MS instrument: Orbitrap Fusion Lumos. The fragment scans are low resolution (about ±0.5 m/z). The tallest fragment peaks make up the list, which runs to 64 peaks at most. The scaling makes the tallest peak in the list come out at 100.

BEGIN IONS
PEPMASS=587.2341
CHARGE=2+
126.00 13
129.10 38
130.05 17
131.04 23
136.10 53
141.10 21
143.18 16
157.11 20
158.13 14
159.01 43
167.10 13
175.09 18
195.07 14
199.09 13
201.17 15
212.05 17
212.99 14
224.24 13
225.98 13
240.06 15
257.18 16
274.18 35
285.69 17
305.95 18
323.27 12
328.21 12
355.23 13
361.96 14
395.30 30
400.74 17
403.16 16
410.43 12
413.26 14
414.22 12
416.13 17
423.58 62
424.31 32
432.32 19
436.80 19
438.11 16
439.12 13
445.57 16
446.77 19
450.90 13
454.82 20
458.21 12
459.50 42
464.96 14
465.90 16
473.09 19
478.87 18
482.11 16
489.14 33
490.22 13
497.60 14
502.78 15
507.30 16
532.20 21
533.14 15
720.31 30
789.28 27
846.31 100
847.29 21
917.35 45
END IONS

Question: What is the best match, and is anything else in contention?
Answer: ASAGS[Phospho]GMEEVR
Assignment confidence: very high

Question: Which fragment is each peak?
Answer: y(1) 175.09, y(2) 274.18, y(3) 403.16, y(4) 532.20, y(6) 720.31, b(2) 159.01, y(1)-H2O 157.11, y(2)-NH3 257.18, y(7)-H3PO4 789.28, y(8)-H3PO4 846.31, y(8)-H3PO4 2+ 423.58, y(9)-H3PO4 917.35, b(2)-H2O 141.10, b(3)-H2O 212.05, a(2) 131.04, y(8)-H3PO4 M+1 847.29

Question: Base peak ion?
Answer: Assignment for m/z 846.31: y(8)-H3PO4, i.e. the last 8 residues (GSGMEEVR), charge 1+ after loss of phosphoric acid.

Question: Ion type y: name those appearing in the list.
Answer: y1, y2, y3, y4 and y6.

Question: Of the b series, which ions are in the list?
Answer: b2.